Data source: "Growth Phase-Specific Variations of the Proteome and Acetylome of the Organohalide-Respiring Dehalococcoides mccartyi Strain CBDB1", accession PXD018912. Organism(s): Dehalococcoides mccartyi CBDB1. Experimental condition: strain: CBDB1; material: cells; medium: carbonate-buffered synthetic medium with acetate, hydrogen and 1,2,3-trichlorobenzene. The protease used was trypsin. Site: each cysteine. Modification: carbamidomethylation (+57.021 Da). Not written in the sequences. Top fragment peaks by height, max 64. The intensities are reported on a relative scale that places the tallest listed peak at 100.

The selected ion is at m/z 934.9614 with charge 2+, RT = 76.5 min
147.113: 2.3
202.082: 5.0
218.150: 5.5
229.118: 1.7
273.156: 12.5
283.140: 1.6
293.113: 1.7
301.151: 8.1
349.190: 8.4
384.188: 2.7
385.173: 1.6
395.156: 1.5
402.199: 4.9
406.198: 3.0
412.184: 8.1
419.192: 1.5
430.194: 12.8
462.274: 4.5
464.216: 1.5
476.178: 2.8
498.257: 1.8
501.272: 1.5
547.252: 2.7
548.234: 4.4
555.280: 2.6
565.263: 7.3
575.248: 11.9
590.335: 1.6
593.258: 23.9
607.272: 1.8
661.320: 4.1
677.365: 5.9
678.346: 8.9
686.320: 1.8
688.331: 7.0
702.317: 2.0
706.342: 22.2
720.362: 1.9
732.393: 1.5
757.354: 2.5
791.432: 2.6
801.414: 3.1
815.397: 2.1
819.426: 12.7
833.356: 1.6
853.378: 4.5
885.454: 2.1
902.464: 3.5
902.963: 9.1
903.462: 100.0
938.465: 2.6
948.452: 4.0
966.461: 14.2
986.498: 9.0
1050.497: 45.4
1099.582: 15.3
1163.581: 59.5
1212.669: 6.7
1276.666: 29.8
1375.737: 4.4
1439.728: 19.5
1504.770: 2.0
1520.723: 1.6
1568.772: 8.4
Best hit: SGGVEYIIM[Oxidation]PESQIMAK (99%)
Chemical formula: C81H133N19O27S2; Monoisotopic mass: 1867.9060 Da; Mass error: +1.2 ppm; From protein: Co-chaperonin GroES (groES, A0A916KN43); Residues: 79-95; Taxon: Dehalococcoides mccartyi
Marked peaks: 903.462 y8; 1163.581 y10; 1050.497 y9; 1276.666 y11; 593.258 b6; 706.342 b7; 1439.728 y12; 1099.582 y10-CH4SO; 966.461 b9; 430.194 b5; 819.426 b8; 273.156 a4; 575.248 b6-H2O; 902.963 prec-CH4SO(2+); 986.498 y9-CH4SO; 678.346 a7; 349.190 y3; 1568.772 y13; 301.151 b4; 412.184 b5-H2O; 565.263 a6; 688.331 b7-H2O; 1212.669 y11-CH4SO; 677.365 y6; 218.150 y2; 202.082 b3; 402.199 a5; 462.274 y4; 1375.737 y12-CH4SO; 948.452 b9-H2O; 902.464 b9-CH4SO; 801.414 b8-H2O; 406.198 internal EYI; 791.432 a8; 555.280 internal PESQI; 938.465 a9; 147.113 y1; 885.454 y8-H2O; 1504.770 y13-CH4SO; 720.362 y12(2+); 686.320 internal PESQIM; 229.118 internal VE; 293.113 internal EY; 590.335 y5; 1520.723 b14; 283.140 b4-H2O